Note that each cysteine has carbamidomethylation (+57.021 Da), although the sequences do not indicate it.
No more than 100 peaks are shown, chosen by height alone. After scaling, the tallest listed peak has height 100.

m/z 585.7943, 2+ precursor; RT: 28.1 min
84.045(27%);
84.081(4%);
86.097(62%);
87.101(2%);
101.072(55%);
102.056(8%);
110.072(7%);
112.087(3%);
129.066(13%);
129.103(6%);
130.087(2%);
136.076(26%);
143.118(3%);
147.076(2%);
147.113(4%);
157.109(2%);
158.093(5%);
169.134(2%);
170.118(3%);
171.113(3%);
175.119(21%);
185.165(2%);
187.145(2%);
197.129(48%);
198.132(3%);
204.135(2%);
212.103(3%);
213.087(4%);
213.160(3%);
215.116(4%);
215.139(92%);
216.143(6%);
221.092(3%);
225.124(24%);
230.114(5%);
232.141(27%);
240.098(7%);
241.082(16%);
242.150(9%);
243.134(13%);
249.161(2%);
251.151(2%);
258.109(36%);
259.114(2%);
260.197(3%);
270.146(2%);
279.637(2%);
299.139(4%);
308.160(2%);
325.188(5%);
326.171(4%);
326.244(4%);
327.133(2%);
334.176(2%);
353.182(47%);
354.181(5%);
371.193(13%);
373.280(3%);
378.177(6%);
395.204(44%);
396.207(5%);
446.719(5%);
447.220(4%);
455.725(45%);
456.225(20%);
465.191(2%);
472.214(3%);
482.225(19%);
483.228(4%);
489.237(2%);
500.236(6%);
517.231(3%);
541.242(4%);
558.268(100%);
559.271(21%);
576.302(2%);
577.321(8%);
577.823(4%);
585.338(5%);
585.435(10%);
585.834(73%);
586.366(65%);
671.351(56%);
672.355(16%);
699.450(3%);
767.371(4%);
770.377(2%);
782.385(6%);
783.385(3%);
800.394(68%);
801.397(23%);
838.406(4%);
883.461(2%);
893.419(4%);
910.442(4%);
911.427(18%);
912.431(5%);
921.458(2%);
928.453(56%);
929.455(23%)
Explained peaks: y1 +R = 175.119, y2 +G = 232.141, y3 +Y = 395.204, y4 +Y = 558.268, y4²⁺ = 279.637, y5 +I = 671.351, y6 +E = 800.394, y7 +Q = 928.453, b2 +EI = 243.134, b3 +Q = 371.193, b4 +E = 500.236, y1-H2O = 157.109, y1-NH3 = 158.093, y2-NH3 = 215.116, y3-NH3 = 378.177, y4-NH3 = 541.242, y6-H2O = 782.385, y7-H2O = 910.442, y7-NH3 = 911.427, y7-H2O²⁺ = 455.725, b2-H2O = 225.124, b3-H2O = 353.182, b4-H2O = 482.225, a1 = 102.056, a2 = 215.139, YG internal = 221.092, QE-CO internal = 230.114, QE-H2O internal = 240.098, IQ internal = 242.150, QE internal = 258.109, YY-CO internal = 299.139, YY internal = 327.133, imm(E-H2O) = 84.045, imm(L/I) = 86.097, imm(Q) = 101.072, imm(R-NH3) = 112.087, imm(Y) = 136.076, imm(L/I) isotope = 87.101, a2 isotope = 216.143, QE internal isotope = 259.114, b3-H2O isotope = 354.181, y3 isotope = 396.207, y7-H2O²⁺ isotope = 456.225, b4-H2O isotope = 483.228, y4 isotope = 559.271, y5 isotope = 672.355, y6-H2O isotope = 783.385, y6 isotope = 801.397, y7-NH3 isotope = 912.431, y7 isotope = 929.455
Suggested sequence: EIQEIYYGR [secure, 99%]
Modifications: none | Calculated monoisotopic mass: 1169.5717 Da | Bonds covered: 7 of 8 | Protein: S-adenosylmethionine decarboxylase proenzyme (speD, Q7N893) | Position in protein: 251-259 | Observed mass: 1169.574 Da

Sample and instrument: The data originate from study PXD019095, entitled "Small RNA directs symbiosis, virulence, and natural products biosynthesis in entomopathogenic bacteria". The sample derives from Photorhabdus laumondii. The proteins were cleaved with trypsin. Run on Q Exactive.